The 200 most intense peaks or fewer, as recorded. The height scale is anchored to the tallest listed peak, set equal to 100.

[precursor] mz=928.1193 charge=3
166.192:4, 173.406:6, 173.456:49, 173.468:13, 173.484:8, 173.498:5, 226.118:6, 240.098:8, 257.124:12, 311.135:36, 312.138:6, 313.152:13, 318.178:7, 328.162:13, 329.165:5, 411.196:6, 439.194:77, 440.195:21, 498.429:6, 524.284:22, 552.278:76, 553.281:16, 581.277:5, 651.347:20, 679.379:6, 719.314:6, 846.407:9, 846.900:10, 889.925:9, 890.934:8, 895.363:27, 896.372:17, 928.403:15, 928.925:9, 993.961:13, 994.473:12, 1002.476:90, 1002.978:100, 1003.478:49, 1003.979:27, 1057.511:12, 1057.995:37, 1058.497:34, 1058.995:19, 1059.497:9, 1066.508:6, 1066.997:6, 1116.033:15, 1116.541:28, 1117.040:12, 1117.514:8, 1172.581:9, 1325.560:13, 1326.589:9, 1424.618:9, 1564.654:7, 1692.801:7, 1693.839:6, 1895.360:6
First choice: [Gln->pyro-Glu]-QAQQIVQPQSPVAVSQSKPGC[Carboxymethyl]FDNGK
Confidence in the match: highly likely
Also possible: none found
Formula: C119H188N34O41S; Monoisotopic mass: 2781.3392 Da; Backbone bonds with an ion: 9 of 25; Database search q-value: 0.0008; Protein match: Fibronectin (Fn1, P11276); Location: 33-58; Organism: Mus musculus; Residues the ladder does not order: Q1-Q3, P8-Q9, P11-K18, P19-D23, N24-K26
Matched peaks: y3 at 318.178, y8 at 895.363, y16^2+ at 846.407, y17^2+ at 889.925, y19^2+ at 1002.476, y20^2+ at 1066.508, y21^2+ at 1116.033, y22^2+ at 1172.581, b3 at 311.135, b4 at 439.194, b5 at 552.278, b6 at 651.347, y19-NH3^2+ at 993.961, y20-H2O^2+ at 1057.511, y20-NH3^2+ at 1057.995, a4 at 411.196, a5 at 524.284, internal QP at 226.118, internal QQ at 257.124, internal PQS at 313.152, internal AQQ at 328.162, b3 iso1 at 312.138, internal AQQ iso1 at 329.165, b4 iso1 at 440.195, b5 iso1 at 553.281, y8 iso1 at 896.372, y19^2+ iso1 at 1002.978, y19^2+ iso2 at 1003.478, y19^2+ iso3 at 1003.979, y20-NH3^2+ iso1 at 1058.497, y20-NH3^2+ iso2 at 1058.995, y20-NH3^2+ iso3 at 1059.497, y21^2+ iso1 at 1116.541, y21^2+ iso2 at 1117.040

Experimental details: Sample origin: Mus musculus. The study characterises large non-lytic cellular fragments, termed motile vesicles (MoVes), released by migrating cancer cells, and asks whether they carry genomic DNA and distinct proteins. Vesicle proteins isolated from the conditioned medium of mouse 4T1 breast cancer cells were profiled by LC-MS/MS. Only one run is deposited here, so no comparisons are supported. The protease used was trypsin. MS instrument: Orbitrap Fusion.